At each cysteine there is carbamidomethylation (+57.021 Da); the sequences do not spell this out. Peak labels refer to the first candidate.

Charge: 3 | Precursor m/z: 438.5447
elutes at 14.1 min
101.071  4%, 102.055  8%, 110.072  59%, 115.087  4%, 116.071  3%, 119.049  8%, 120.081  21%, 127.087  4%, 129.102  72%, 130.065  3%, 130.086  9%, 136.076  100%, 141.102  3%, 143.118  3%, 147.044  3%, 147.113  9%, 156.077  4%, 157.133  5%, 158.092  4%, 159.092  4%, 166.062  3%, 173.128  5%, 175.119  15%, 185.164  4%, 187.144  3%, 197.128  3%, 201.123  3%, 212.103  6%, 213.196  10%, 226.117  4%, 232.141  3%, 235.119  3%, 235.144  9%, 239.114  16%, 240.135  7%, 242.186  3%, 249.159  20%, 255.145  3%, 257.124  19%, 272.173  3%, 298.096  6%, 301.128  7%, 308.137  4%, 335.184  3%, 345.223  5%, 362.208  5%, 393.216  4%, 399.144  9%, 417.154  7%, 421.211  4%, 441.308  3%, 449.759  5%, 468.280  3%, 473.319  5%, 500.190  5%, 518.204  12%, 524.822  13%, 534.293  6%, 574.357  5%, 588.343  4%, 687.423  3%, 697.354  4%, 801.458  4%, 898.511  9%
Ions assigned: 257.12 is y2+ +HT; 417.15 is y3+ +C; 518.20 is y4+ +T; 534.29 is b4+; 697.35 is b5+ +Y; 102.06 is y1-H2O+; 239.11 is y2-H2O+; 399.14 is y3-H2O+; 500.19 is y4-H2O+; 249.16 is a2+; 173.13 is VT-CO internal; 201.12 is VT internal; 242.19 is IK internal; 298.10 is CH internal; 421.21 is KEY internal; 110.07 is immonium H; 136.08 is immonium Y
Proposed sequence: YIKEYVTCHT
Confidence: secure, 99%
Close rivals: nothing close
Modified residues: only the fixed ones; Formula: C59H88N14O18S; Bond coverage: 5 of 9; Source protein: Eukaryotic translation initiation factor 2 subunit 2 (EIF2S2, P20042); Position in protein: 274-283; Species: Homo sapiens; Precursor neutral mass: 1312.612 Da; Residues the ladder does not order: Y1-E4, H9-T10

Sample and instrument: The sample material stems from Homo sapiens. Sample conditions: material: peripheral blood mononuclear cells; treatment: inflammatory stimulation plus dexamethasone; extract: cytoplasmic proteins. The fragmentation method was HCD.